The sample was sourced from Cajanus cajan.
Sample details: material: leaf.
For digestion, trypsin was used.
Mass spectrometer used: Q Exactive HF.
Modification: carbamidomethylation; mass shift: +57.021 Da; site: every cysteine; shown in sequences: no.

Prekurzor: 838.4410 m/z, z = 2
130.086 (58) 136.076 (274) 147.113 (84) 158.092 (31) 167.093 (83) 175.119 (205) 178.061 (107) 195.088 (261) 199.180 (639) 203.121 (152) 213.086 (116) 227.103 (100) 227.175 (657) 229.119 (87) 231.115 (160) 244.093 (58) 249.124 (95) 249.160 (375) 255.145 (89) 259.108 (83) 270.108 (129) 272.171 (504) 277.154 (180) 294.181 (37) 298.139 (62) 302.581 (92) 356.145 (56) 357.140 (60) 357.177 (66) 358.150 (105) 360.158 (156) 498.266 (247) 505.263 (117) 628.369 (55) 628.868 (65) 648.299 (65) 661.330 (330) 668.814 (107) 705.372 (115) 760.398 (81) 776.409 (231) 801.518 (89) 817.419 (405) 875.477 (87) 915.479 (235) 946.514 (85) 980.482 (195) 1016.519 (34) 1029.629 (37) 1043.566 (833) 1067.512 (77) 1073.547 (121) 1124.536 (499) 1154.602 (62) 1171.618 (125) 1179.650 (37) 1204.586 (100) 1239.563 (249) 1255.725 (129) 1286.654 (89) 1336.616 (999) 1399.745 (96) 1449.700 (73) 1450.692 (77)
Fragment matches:
y(1) +R 175.119
y(2) +P 272.171
y(4) +PE 498.266
y(5) +Y 661.330
y(6) +V 760.398
y(7) +G 817.419
y(8) +Y 980.482
y(9) +S 1067.512
y(10) +G 1124.536
y(11) +D 1239.563
y(12) +P 1336.616
y(12)^2 668.814
y(13) +L 1449.700
b(2) +IL 227.175
y(1)-17 158.092
y(2)-17 255.145
a(2) 199.180
internal PD 213.086
internal PE 227.103
internal PDG 270.108
internal PDGS 357.140
immonium Y 136.076
y(13)+i 1450.692
Proposed sequence: ILLPDGSYGVYPEPR (confidence 0.99)
Elemental formula: C78H118N18O23
Theoretical neutral mass: 1674.8617 Da
Precursor mass error: +3.4 ppm
Explained intensity: 54%
Bonds covered: 12 of 14
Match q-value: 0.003
Source protein: 12-oxophytodienoate reductase 3 (KK1_004126, A0A151SSS6)
Protein positions: 139-153
Order not fixed by the main ion series: P12-E13